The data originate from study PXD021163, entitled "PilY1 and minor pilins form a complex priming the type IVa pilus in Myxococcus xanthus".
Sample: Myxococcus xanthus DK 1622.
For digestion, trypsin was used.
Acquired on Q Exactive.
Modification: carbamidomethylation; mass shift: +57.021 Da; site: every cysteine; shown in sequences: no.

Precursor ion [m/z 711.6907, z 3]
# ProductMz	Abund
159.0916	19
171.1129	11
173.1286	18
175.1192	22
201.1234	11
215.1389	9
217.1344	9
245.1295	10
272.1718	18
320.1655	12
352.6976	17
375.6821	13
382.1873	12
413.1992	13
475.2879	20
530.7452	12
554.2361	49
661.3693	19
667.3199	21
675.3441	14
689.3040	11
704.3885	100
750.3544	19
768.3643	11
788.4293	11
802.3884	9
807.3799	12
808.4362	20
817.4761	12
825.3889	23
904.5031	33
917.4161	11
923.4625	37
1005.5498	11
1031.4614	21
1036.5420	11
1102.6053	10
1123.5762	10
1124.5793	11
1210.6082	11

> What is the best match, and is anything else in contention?
KWDVCIDNPTSLPFWVR, 0.99

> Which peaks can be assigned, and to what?
* 159.0916 = imm W
* 175.1192 = y1
* 352.6976 = y5(2+)
* 689.3040 = b5
* 704.3885 = y5
* 802.3884 = b6
* 817.4761 = y6
* 904.5031 = y7
* 917.4161 = b7
* 1005.5498 = y8
* 1031.4614 = b8
* 1102.6053 = y9

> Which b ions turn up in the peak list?
b5, b6, b7 and b8.

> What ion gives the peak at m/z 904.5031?
The peak at m/z 904.5031 is the ion y7, which here means the last 7 residues (SLPFWVR), charge 1+.

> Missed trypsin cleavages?
Missed after K1; count 1.